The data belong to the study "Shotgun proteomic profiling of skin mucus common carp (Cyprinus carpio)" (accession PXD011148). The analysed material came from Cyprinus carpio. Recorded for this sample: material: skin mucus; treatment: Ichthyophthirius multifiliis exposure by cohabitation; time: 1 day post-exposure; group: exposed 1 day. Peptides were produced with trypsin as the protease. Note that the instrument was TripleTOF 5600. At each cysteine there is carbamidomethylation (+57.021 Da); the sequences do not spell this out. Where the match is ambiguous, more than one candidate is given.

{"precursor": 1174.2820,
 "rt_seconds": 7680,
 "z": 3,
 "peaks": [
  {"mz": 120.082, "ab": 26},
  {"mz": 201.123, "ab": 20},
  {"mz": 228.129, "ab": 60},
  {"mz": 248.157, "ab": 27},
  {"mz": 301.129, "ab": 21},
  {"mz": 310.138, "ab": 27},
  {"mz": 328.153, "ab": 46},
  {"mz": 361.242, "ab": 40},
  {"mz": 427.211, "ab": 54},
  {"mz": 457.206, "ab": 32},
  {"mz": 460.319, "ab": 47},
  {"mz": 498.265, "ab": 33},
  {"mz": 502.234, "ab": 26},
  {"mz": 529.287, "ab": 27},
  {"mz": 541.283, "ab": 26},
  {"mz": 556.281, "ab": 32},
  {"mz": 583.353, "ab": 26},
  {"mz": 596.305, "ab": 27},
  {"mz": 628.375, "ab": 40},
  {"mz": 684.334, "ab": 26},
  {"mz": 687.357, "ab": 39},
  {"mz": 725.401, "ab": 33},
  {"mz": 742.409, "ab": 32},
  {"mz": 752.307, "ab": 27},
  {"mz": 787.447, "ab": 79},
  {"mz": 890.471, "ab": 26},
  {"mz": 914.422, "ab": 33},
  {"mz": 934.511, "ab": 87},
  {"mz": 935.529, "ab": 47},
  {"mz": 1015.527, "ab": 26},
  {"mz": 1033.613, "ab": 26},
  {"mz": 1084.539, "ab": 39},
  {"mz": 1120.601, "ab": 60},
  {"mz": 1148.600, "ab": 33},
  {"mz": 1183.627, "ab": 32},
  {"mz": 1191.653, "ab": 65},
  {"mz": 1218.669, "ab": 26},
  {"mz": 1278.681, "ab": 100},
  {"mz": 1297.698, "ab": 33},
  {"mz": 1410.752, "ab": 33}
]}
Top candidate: VSTLNINGDVAVNLSGFLQNWSASVFPTEVITK (good)
Molecular formula: C159H250N40O50
Calculated monoisotopic mass: 3519.8249 Da
Error: -0.2 ppm
Intensity explained: 48%
Cleavages seen: 13 of 32
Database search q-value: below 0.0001
From protein: Uncharacterized protein lgals4 isoform X3 (lgals4, A0A9R0BDJ3)
Taxon: Cyprinus carpio
Neutral mass: 3519.824 Da
Ion assignments:
- 120.082: imm F
- 201.123: internal LS
- 248.157: y2
- 301.129: internal NW
- 361.242: y3
- 460.319: y4
- 498.265: b5-NH3
- 628.375: b6
- 742.409: b7
- 787.447: y7
- 934.511: y8
- 1033.613: y9
- 1183.627: b12
- 1191.653: y11
- 1278.681: y12
- 1297.698: b13
- 1410.752: b14